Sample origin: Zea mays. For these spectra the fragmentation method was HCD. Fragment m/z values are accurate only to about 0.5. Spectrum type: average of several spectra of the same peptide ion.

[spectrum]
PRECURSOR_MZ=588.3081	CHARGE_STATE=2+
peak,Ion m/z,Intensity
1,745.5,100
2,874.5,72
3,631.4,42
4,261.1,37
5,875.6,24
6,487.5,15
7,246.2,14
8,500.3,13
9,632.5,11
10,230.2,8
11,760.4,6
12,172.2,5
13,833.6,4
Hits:
#1 AVMENGSAVAVK, probability 0.99
Modifications: none
Theoretical neutral mass: 1174.6016 Da
Share of listed intensity explained: 81%
Bonds covered: 6 of 11
Residues whose order the peaks leave open: A1-M3, G6-S7, V9-A10, V11-K12
Peak labels: y2 246.2 | y5 487.5 | y7 631.4 | y8 745.5 | y9 874.5 | b8 760.4 | y7 M+1 632.5 | y9 M+1 875.6